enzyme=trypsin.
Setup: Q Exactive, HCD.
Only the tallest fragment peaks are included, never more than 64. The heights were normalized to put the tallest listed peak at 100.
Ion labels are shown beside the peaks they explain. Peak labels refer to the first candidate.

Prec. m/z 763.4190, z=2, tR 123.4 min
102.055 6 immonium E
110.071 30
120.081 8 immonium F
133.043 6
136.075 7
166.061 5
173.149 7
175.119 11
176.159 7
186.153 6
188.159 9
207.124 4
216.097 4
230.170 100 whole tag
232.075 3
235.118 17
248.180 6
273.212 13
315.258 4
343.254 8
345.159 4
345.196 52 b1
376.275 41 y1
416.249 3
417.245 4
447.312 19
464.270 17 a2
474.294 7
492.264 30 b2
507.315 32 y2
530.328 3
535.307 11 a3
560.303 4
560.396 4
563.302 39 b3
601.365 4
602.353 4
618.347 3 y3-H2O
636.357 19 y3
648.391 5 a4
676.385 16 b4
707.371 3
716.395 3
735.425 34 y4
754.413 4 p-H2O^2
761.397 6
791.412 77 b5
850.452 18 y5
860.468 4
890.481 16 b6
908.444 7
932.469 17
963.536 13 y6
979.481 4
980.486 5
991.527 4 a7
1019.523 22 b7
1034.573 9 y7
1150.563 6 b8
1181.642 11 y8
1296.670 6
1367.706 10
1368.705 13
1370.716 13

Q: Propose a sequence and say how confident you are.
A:
- [TMT6plex]-DFALDVEMK[TMT6plex] (firm)

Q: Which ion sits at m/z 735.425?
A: m/z 735.425 = y4; the last 4 residues (VEMK), charge 1+.

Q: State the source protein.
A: Fibulin-2 (Fbln2, P37889), residues 1190 to 1198.

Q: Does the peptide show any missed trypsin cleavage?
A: No missed sites.

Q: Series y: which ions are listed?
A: y1, y2, y3, y4, y5, y6, y7 and y8.